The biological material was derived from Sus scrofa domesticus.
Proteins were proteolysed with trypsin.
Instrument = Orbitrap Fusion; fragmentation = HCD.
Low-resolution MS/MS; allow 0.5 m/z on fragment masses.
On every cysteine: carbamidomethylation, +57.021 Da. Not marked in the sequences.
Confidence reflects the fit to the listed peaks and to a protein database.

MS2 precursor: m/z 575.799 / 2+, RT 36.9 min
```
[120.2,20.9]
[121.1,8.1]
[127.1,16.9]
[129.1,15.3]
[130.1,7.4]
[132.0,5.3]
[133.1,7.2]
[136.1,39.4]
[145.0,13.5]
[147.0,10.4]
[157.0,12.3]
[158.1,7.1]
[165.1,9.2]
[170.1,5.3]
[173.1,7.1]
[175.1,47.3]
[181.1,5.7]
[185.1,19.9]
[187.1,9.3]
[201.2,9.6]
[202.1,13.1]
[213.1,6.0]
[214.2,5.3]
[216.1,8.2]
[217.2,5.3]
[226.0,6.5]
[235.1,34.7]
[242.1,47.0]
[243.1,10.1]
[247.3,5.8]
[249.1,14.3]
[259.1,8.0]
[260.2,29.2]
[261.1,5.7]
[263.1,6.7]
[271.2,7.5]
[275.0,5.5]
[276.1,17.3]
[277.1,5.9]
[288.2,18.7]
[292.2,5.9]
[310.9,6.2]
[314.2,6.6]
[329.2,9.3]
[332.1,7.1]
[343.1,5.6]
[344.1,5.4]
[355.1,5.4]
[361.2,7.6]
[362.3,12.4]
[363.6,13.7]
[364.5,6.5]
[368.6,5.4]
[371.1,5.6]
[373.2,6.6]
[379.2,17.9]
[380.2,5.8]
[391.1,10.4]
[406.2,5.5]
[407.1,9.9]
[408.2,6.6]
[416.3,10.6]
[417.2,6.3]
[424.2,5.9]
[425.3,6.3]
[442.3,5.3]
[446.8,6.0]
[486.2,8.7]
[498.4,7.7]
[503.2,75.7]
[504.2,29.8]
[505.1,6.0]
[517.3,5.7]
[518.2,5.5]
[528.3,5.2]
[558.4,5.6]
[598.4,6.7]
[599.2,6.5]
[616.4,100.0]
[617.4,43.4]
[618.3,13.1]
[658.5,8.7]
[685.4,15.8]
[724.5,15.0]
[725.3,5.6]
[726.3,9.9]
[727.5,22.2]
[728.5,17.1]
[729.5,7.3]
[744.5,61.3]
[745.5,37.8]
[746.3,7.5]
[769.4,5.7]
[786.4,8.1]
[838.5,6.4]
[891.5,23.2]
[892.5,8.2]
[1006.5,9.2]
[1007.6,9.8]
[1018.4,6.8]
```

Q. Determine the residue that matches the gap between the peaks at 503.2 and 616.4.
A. The spacing of 113.2 matches leucine or isoleucine (L/I), whose residue mass is 113.1.

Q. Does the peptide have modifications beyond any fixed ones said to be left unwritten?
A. No, none to report.

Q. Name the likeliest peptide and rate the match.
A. GSDFQLSQLR [0.99]

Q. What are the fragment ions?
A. 616.4 = y(5) | 503.2 = y(4) | 744.5 = y(6) | 175.1 = y(1) | 242.1 = b(3)-H2O | 617.4 = y(5) isotope | 745.5 = y(6) isotope | 504.2 = y(4) isotope | 260.2 = b(3) | 891.5 = y(7) | 288.2 = y(2) | 379.2 = a(4) | 127.1 = b(2)-H2O | 145.0 = b(2) | 157.0 = y(1)-H2O | 416.3 = y(3) | 407.1 = b(4) | 1006.5 = y(8) | 486.2 = y(4)-NH3 | 892.5 = y(7) isotope | 271.2 = y(2)-NH3 | 598.4 = y(5)-H2O | 517.3 = b(5)-H2O

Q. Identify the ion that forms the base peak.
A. What appears at m/z 616.4 is y(5), namely the last 5 residues (LSQLR), charge 1+.

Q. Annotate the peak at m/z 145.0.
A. The identity of the m/z 145.0 peak is b(2): the first 2 residues (GS), charge 1+.

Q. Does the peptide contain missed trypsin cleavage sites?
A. Missed sites: 0.